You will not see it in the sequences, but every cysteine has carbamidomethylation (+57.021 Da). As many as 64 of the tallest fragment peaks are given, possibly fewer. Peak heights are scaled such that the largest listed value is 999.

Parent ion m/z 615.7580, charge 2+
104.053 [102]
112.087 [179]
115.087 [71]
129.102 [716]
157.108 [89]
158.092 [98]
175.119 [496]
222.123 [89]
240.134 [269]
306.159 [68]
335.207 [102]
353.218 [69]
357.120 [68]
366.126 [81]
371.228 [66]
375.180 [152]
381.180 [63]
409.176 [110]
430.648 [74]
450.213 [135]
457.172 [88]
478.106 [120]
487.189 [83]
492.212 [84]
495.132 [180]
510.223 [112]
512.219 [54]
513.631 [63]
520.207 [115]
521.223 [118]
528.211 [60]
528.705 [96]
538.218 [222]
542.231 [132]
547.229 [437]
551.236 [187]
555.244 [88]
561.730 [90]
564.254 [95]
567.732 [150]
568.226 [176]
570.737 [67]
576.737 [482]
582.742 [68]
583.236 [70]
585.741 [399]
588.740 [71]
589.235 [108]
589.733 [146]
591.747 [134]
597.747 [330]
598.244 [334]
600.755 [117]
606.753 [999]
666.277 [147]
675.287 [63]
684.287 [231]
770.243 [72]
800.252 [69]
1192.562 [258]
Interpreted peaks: no assignments
Putative IDs: unknown
Precursor neutral mass: 1229.501 Da

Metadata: This sample is of Rattus norvegicus origin. Sample conditions: method: nanoLC-MS/MS, data-dependent acquisition, label-free. For digestion, trypsin was used.